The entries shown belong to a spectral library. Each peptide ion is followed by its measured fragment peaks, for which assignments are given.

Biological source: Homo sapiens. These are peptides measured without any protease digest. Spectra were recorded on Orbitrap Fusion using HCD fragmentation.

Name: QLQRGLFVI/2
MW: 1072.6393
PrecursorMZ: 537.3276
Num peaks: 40
84.081 12
86.096 100 Imm-L/I
101.071 13 a(1)
110.071 33
120.081 47 Imm-F
129.102 10
132.102 33 y(1)
173.128 25
187.144 83
215.139 34
231.170 16 y(2)
233.150 15
251.150 11
294.658 11
299.062 14
308.655 13
344.182 10
402.246 15
413.240 11 b(7)-H2O(2+)
463.266 12 b(8)-NH3(2+)
471.780 33 b(8)(2+)
472.239 15
515.331 35
528.322 58 prec-H2O(2+)
528.782 15
566.305 10 b(5)-NH3
598.302 10
628.415 14
668.421 13 a(6)
679.389 18 b(6)-NH3
696.415 19 b(6)
729.462 32
798.464 10
815.488 24 a(7)
826.457 27 b(7)-NH3
832.503 10 y(7)
842.423 14
843.483 45 b(7)
858.504 53
942.551 15 b(8)
Confidence: 99%

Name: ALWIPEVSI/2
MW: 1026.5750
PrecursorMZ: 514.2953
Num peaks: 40
86.096 70 Imm-L/I
132.102 44 y(1)
157.134 28 a(2)
159.092 96 Imm-W
173.129 21
185.129 19 b(2)
187.087 8
187.108 6 VS internal
199.108 18 PE-CO internal
199.181 7
201.124 7 y(2)-H2O
219.134 59 y(2)
226.119 6
227.103 48 PE internal
227.176 6
255.150 3
272.176 11 LW-CO internal
300.171 7 LW internal
318.203 6 y(3)
326.171 26 PEV internal
340.187 5 IPE internal
357.213 10
371.208 67 b(3)
374.244 3
395.193 7
397.209 3
413.203 12 PEVS internal
448.748 3
456.297 12 a(4)
484.292 44 b(4)
526.287 5 y(5)-H2O
544.298 100 y(5)
657.381 6 y(6)
670.437 3
696.371 6
710.388 5 b(6)
809.455 24 b(7)
843.460 7 y(7)
878.478 4 b(8)-H2O
896.486 14 b(8)
Confidence: 99%

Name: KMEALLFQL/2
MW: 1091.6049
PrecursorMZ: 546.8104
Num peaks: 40
84.045 23 Imm-E-H2O
84.081 29 Imm-K-NH3
86.097 54 Imm-L/I
101.071 22 Imm-Q
120.076 4
120.081 100 Imm-F
129.103 10
132.103 28 y(1)
136.076 4
165.103 8
173.483 4
177.088 6
187.145 4
197.130 9
197.166 6
233.167 6
242.152 25 y(2)-H2O
243.136 18 y(2)-NH3
260.145 4 b(2)
260.162 21 y(2)
276.136 21 FQ internal
314.173 5 EAL internal
332.130 7 MEA internal
389.188 6 b(3)
389.221 6 y(3)-H2O
390.205 9 y(3)-NH3
407.232 15 y(3)
417.236 11 b(7)(2+)
425.750 6
445.215 4 MEAL internal
460.226 8 b(4)
481.266 23 b(8)(2+)
520.317 12 y(4)
537.809 5 prec-H2O(2+)
538.305 8 prec-NH3(2+)
573.311 41 b(5)
658.401 8 a(6)
686.396 86 b(6)
833.465 51 b(7)
961.524 31 b(8)
Confidence: 99%